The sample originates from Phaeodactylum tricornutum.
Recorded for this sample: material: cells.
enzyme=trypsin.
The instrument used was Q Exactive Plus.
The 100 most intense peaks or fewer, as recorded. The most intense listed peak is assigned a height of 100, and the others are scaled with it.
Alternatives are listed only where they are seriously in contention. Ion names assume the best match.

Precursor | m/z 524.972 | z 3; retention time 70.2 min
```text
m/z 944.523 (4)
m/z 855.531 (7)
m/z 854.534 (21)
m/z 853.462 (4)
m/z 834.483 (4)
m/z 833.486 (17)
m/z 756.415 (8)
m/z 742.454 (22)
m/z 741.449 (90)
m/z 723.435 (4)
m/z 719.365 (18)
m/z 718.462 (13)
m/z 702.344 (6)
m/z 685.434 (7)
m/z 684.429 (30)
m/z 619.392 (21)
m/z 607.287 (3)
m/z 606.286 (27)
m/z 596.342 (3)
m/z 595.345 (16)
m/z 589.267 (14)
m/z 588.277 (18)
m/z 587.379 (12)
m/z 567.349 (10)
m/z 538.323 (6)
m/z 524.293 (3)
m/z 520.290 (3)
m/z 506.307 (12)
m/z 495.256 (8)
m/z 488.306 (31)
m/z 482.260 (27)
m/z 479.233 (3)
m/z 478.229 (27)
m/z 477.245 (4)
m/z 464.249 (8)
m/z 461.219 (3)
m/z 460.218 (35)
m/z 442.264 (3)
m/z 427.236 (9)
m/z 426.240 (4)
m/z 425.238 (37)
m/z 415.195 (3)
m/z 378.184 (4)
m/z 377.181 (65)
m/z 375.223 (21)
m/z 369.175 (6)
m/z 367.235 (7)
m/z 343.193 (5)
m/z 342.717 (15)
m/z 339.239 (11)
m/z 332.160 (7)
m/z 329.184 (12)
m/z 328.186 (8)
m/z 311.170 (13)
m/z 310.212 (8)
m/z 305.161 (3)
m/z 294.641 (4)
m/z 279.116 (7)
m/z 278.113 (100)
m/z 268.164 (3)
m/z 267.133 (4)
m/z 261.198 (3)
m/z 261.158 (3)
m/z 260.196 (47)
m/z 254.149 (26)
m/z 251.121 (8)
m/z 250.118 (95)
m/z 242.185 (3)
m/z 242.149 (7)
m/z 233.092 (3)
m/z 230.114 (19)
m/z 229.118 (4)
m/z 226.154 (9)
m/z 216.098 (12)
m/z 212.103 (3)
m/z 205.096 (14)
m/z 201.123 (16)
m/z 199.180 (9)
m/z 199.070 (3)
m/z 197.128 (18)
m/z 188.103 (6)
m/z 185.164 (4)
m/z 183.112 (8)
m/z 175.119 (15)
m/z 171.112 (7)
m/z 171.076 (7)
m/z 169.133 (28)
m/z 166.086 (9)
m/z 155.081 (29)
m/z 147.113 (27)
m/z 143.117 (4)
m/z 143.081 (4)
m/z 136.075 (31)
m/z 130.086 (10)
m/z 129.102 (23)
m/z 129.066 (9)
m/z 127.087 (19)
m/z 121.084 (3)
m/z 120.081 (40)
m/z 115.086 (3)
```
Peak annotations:
y1+ +K: 147.113
y2+ +I: 260.196
y3+ +D: 375.223
y4+ +L: 488.306
y5+ +V: 587.379
y6+ +P: 684.429
y6++: 342.717
y7+ +G: 741.449
y8+ +I: 854.534
b2+ +[Carbamidomethyl]-GY: 278.113
b3+ +V: 377.181
b4+ +T: 478.229
b5+ +Q: 606.286
b6+ +I: 719.365
y1-H2O+: 129.102
y1-NH3+: 130.086
y2-H2O+: 242.185
y7-H2O+: 723.435
b4-H2O+: 460.218
b5-H2O+: 588.277
b6-NH3+: 702.344
a2+: 250.118
int. GP-CO: 127.087
int. IG-CO: 143.117
int. GP: 155.081
int. PV-CO: 169.133
int. IG: 171.112
int. VT-H2O: 183.112
int. PV: 197.128
int. VT: 201.123
int. TQ-H2O: 212.103
int. LD: 229.118
int. TQ: 230.114
int. QI: 242.149
int. GPV: 254.149
int. IGP: 268.164
int. PVL: 310.212
int. VTQ-H2O: 311.170
int. VLD: 328.186
int. VTQ: 329.184
int. IGPV: 367.235
int. PVLD: 425.238
int. VTQI: 442.264
int. PVLDI: 538.323
imm Y: 136.075
a2+ M+1: 251.121
y2+ M+1: 261.198
b2+ M+1: 279.116
b3+ M+1: 378.184
int. PVLD M+1: 426.240
b4-H2O+ M+1: 461.219
b4+ M+1: 479.233
b5+ M+1: 607.287
y6+ M+1: 685.434
y7+ M+1: 742.454
y8+ M+1: 855.531
ID: [Carbamidomethyl]-GYVTQIIGPVLDIK
How sure: leaning, 75%
Precursor neutral mass: 1571.894 Da